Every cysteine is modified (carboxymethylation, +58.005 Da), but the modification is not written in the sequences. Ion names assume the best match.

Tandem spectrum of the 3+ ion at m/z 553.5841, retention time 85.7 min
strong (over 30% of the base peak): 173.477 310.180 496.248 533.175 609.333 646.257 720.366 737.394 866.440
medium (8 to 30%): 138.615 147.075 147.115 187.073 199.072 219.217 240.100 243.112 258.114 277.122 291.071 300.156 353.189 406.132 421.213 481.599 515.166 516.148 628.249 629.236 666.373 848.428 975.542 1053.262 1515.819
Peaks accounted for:
- y4, 496.25
- y2, 310.18
- y5, 609.33
- b5, 646.26
- y7, 866.44
- b4, 533.18
- y6-NH3, 720.37
- y6, 737.39
- y1, 147.12
- internal EQ-H2O, 240.10
- b5-NH3, 629.24
- b5-H2O, 628.25
- y7-H2O, 848.43
- internal FE, 277.12
- b4-NH3, 516.15
- internal GE, 187.07
- y3-H2O, 421.21
- b4-H2O, 515.17
- b2, 243.11
- internal EQ, 258.11
Possible sequences:
1. QNCELFEQLGEYK (confidence 0.99)
Modified residues: only the fixed ones
Elemental formula: C72H107N17O26S
Intensity explained: 72%
Backbone bonds with an ion: 9 of 12
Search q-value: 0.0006
Taxon: Homo sapiens
Precursor neutral mass: 1657.730 Da
Order not fixed by the main ion series: Q1-N2, C3-E4, G10-E11

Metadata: The sample was sourced from Rattus norvegicus. E18 rat brain lysate (Triton X-100) incubated with GST-fusion protein on beads, eluted in Laemmli buffer, stacking-gel band, DTT/iodoacetic acid, trypsin; C18 nanoLC 2 h gradient, Orbitrap Fusion, HCD data-dependent top speed. The peptides result from digestion with trypsin. MS used: Orbitrap Fusion.